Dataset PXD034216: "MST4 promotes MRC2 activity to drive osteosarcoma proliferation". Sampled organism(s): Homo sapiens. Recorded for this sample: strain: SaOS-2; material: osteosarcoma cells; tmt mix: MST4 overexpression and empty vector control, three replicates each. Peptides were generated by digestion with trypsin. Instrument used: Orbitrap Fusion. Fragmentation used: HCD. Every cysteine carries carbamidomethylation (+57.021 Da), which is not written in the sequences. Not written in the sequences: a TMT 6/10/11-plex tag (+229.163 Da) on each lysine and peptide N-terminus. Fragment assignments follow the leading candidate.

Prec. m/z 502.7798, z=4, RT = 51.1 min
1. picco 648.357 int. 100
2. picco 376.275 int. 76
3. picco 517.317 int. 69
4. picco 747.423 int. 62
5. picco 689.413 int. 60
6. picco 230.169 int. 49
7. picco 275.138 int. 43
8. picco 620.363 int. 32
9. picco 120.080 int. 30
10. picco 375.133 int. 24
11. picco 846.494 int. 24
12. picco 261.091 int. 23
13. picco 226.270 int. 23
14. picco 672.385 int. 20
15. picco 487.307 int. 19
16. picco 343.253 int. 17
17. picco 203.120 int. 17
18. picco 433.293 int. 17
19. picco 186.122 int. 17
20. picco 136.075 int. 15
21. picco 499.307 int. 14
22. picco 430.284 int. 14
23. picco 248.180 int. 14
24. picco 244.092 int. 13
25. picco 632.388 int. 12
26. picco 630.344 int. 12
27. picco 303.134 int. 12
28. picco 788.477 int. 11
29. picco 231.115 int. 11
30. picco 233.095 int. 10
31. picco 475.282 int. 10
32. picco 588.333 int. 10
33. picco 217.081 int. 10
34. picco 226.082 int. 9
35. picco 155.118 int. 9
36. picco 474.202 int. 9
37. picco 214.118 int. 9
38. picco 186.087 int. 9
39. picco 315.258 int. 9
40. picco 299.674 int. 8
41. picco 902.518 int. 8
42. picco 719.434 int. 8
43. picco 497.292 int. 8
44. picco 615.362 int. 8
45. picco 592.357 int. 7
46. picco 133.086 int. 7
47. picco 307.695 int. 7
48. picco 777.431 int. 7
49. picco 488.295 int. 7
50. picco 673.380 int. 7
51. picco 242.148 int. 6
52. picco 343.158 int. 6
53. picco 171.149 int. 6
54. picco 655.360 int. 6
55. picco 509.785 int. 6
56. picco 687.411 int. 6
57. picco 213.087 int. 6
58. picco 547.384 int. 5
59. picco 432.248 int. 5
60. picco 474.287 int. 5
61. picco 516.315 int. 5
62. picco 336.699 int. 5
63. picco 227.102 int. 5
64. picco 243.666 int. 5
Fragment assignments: internal GQ at 186.087 | internal NV-CO at 186.122 | internal MV-CO at 203.120 | internal NV at 214.118 | internal EN-H2O at 226.082 | cleaved tag at 230.169 | internal MV at 231.115 | internal ME-CO at 233.095 | internal EN at 244.092 | internal ME at 261.091 | a1+ at 315.258 | y4-NH3++ at 336.699 | internal ENV at 343.158 | b1+ at 343.253 | internal MEN at 375.133 | y1+ at 376.275 | b2+ at 430.284 | internal VMEN at 474.202 | y2-NH3+ at 487.307 | b3-H2O+ at 499.307 | b3+ at 517.317 | y3-NH3+ at 615.362 | a4+ at 620.363 | b4-H2O+ at 630.344 | y3+ at 632.388 | b4+ at 648.357 | y4-NH3+ at 672.385 | y4+ at 689.413 | a5+ at 719.434 | b5+ at 747.423 | y5+ at 788.477 | b6+ at 846.494 | y6+ at 902.518
Interpretation: ISSMVVMENVGQQK
Probability: 99%
Modified residues: only the fixed ones | Theoretical neutral mass: 2007.0899 Da | Share of listed intensity explained: 71% | Backbone bonds with an ion: 11 of 13 | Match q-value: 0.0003 | Protein's organism: Homo sapiens